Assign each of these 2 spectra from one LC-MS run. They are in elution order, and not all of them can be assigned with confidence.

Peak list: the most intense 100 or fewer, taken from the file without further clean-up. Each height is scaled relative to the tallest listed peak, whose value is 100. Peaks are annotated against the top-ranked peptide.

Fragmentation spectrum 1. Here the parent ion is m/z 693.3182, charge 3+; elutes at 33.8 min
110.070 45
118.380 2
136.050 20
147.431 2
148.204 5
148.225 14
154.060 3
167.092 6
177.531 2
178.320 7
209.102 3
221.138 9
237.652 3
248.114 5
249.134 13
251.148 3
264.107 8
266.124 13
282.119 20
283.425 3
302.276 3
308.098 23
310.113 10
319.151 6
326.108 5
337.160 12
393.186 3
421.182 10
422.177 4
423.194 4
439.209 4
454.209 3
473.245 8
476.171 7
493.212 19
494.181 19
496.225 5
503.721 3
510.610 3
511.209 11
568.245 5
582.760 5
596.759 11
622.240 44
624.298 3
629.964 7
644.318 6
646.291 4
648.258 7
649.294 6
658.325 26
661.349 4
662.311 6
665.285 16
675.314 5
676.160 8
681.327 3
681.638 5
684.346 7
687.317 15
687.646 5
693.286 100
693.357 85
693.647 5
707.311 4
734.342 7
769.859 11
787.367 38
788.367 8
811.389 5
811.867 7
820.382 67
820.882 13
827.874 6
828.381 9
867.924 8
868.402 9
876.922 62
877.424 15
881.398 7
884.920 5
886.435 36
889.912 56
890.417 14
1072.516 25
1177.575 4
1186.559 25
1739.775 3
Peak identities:
473.245: y5
658.325: y7 +GQ
787.367: y8 +E
886.435: y9 +V
1072.516: y10 +W
1186.559: y11 +N
662.311: y12²⁺ +H
734.342: y14²⁺ +SG
769.859: y15²⁺ +A
820.382: y16²⁺ +T
876.922: y17²⁺ +L
326.108: b3 +DGH(+15.99)
503.721: b10²⁺
596.759: b11²⁺ +W
646.291: b12²⁺ +V
811.867: y16-NH3²⁺
867.924: y17-H2O²⁺
868.402: y17-NH3²⁺
308.098: b3-H2O
421.182: b4-H2O
687.317: parent-H2O³⁺
264.107: internal-SGH-H2O
282.119: internal-SGH
110.070: immonium H
687.646: parent-H2O³⁺ M+1
788.367: y8 M+1
820.882: y16²⁺ M+1
877.424: y17²⁺ M+1
Top hit: DGH(+15.99)LTASGHNWVEGQGSGPR
Conf.: moderate
Alternative assignments: none found

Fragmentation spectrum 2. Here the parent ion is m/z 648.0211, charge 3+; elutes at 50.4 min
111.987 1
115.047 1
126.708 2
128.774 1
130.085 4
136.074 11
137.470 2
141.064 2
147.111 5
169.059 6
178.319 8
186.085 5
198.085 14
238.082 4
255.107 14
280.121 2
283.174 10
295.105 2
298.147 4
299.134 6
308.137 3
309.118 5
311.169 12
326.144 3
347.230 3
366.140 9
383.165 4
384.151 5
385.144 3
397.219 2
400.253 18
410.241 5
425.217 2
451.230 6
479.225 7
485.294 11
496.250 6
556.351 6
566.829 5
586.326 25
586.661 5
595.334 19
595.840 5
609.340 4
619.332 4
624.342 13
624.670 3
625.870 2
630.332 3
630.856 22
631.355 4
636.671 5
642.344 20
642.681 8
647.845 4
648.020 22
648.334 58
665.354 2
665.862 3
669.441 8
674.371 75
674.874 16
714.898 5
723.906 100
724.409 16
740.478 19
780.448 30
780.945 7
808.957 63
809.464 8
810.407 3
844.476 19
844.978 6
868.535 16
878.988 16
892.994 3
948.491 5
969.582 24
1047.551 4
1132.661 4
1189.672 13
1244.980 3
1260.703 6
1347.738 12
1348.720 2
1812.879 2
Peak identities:
147.111: y1 +K
400.253: y4 +PGV
556.351: y5 +R
669.441: y6 +L
740.478: y7 +A
868.535: y8 +Q
969.582: y9 +T
485.294: y9²⁺
1132.661: y10 +Y
566.829: y10²⁺
1189.672: y11 +G
595.334: y11²⁺
1260.703: y12 +A
630.856: y12²⁺
1347.738: y13 +S
674.371: y13²⁺
723.906: y14²⁺ +V
780.448: y15²⁺ +I
808.957: y16²⁺ +G
844.476: y17²⁺ +A
878.988: y18²⁺ +S(-18.01)
624.342: y19³⁺ +N
186.085: b2 +AN
255.107: b3 +S(-18.01)
326.144: b4 +A
383.165: b5 +G
496.250: b6 +I
810.407: b10
130.085: y1-NH3
586.326: y11-H2O²⁺
665.862: y13-NH3²⁺
714.898: y14-H2O²⁺
169.059: b2-NH3
238.082: b3-NH3
308.137: b4-H2O
309.118: b4-NH3
366.140: b5-NH3
479.225: b6-NH3
642.344: parent-NH3³⁺
648.020: parent³⁺
141.064: internal-S(-18.01)A
198.085: internal-S(-18.01)AG
311.169: internal-S(-18.01)AGI
136.074: immonium Y
595.840: y11²⁺ M+1
631.355: y12²⁺ M+1
642.681: parent-NH3³⁺ M+1
674.874: y13²⁺ M+1
724.409: y14²⁺ M+1
780.945: y15²⁺ M+1
809.464: y16²⁺ M+1
844.978: y17²⁺ M+1
Top hit: ANS(-18.01)AGIVSAGYTQALRPGVK
Conf.: strong
Alternative assignments: none found

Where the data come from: Species in the dataset: Yarrowia lipolytica and Rhodotorula toruloides. The digestion used trypsin. Fragmented by HCD.